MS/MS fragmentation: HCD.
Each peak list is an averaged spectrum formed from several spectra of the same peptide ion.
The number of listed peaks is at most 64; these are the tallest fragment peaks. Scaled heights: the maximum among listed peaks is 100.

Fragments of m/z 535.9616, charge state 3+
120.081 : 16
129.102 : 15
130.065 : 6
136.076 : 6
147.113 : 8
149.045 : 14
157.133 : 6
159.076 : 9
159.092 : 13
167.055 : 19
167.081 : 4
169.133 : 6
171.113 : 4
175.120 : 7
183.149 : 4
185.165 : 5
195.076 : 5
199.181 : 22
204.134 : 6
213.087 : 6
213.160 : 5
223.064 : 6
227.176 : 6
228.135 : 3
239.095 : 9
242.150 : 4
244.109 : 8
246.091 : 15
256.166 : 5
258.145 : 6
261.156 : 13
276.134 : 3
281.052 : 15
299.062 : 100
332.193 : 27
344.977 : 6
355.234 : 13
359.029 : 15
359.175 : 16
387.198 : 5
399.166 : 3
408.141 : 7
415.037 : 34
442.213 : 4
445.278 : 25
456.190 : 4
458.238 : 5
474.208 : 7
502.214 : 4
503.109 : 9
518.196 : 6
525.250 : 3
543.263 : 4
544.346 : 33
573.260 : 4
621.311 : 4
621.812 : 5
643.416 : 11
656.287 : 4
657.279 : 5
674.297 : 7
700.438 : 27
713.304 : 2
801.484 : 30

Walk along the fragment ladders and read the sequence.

The precursor has m/z 535.9616 and charge 3+, which gives a neutral mass of 1604.863 Da.

y series, reading in from the C-terminus, initial value water plus a proton (19.018):
y1 147.113: +128.095 = K
y2 204.134: +57.021 = G
y3 261.156: +57.022 = G
y4 332.193: +71.037 = A
y5 445.278: +113.085 = L/I
y6 544.346: +99.068 = V
y7 643.416: +99.070 = V
y8 700.438: +57.022 = G
y9 801.484: +101.046 = T
Spacing between the final y ion and MH+: 804.39 = residues not identified by this step

Series: b; read from: N-terminus; start: a proton (1.007):
b2 246.091: +245.084 = a gap (could be M + N, in either order)
b3 359.175: +113.084 = L/I

Given the precursor mass, the b ion at 359.175 and the y ion at 801.484 break bonds that are 446.22 apart: residues not identified by this step

Result: [245.084]L[446.22]TGVVLAGGK, incomplete where a mass is shown. L is written for L/I.

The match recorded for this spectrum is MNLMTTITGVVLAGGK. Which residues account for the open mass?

245.084 Da is MN, whose residues add up to 245.083.
446.22 Da is MTTI, whose residues add up to 446.220.
Peptide mass: 1604.863 Da (calculated).

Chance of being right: 99%
Fragment matches:
147.113 y1 +K
204.134 y2 +G
261.156 y3 +G
332.193 y4 +A
445.278 y5 +L
544.346 y6 +V
643.416 y7 +V
700.438 y8 +G
801.484 y9 +T
246.091 b2 +MN
359.175 b3 +L
129.102 y1-H2O
674.297 b6-H2O
242.150 int. LAG
256.166 int. GVV
258.145 int. TGV